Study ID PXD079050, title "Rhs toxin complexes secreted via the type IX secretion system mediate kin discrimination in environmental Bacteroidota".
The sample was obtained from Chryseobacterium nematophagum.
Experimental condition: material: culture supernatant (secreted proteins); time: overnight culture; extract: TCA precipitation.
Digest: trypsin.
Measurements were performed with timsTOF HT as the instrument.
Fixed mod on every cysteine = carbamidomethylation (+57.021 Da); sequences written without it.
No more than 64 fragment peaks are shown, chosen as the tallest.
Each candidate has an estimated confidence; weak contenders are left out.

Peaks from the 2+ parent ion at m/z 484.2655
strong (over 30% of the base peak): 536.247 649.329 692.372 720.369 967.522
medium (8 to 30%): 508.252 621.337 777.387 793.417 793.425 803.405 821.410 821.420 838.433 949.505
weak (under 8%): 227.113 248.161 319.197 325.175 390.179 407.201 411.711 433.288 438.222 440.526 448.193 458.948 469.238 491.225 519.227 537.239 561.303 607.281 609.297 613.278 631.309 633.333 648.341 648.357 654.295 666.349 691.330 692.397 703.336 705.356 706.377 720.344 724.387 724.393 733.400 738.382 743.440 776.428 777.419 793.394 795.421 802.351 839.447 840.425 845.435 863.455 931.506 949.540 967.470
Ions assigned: 248.161 is y2 | 319.197 is y3 | 724.387 is y6 | 407.201 is b3 | 536.247 is b4 | 649.329 is b5 | 325.175 is b5^2+ | 720.369 is b6 | 821.420 is b7 | 706.377 is y6-H2O | 863.455 is y7-NH3 | 227.113 is b2-NH3 | 390.179 is b3-NH3 | 519.227 is b4-NH3 | 631.309 is b5-H2O | 703.336 is b6-NH3 | 803.405 is b7-H2O | 508.252 is a4 | 621.337 is a5 | 692.372 is a6 | 793.425 is a7 | 967.522 is p
Interpretation: SRYELATK
Match confidence: 0.99
PTMs: none; Formula: C42H70N12O14; Calculated monoisotopic mass: 966.5134 Da; Precursor mass error: +3.1 ppm; Share of listed intensity explained: 74%; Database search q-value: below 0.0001; Protein: Type IV secretion system putative lipoprotein virB7 (bamD, A0A3M7TCI3); Protein positions: 209-216; Taxon: Chryseobacterium nematophagum; Precursor neutral mass: 966.516 Da; Residues the ladder does not order: S1-R2